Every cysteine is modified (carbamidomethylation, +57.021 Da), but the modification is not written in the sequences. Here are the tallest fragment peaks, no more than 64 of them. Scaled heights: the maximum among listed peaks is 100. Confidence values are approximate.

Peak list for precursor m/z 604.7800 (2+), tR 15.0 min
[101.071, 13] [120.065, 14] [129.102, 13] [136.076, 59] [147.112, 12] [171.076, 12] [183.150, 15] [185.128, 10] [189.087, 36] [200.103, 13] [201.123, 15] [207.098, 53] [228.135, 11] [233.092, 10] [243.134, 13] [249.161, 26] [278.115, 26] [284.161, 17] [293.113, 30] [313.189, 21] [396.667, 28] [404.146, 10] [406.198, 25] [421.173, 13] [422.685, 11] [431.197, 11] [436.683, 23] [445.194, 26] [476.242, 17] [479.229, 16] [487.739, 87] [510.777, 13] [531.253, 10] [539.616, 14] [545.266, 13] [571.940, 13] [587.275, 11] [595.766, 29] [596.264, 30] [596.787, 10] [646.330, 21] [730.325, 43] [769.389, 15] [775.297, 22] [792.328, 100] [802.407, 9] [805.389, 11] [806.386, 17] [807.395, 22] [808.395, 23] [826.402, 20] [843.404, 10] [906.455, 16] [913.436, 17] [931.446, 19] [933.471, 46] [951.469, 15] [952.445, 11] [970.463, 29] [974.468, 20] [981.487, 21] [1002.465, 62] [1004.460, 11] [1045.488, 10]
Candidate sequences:
  YNEDRNPIST (confidence 99%)
Modified residues: none | Precursor error: -1.2 ppm | Bonds covered: 7 of 9 | Protein's organism: Homo sapiens | Observed mass: 1207.545 Da | Specificity: one end was not made by the enzyme | Order taken from the database: D4-N6
Assigned peaks: 792.328 b6 | 1002.465 b8 | 136.076 Imm-Y | 207.098 y2 | 189.087 y2-H2O | 596.264 parent-NH3^2 | 396.667 b6^2 | 445.194 b7^2 | 278.115 b2 | 436.683 b7-NH3^2 | 775.297 b6-NH3 | 974.468 a8 | 931.446 y8 | 913.436 y8-H2O | 120.065 y1 | 1045.488 y9 | 802.407 y7

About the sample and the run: Sample: Homo sapiens. Sample conditions: material: sperm; extract: acid-extracted protamines, gel bands of protamine 1 and 2. enzyme=trypsin. Source instrument: Orbitrap Fusion Lumos.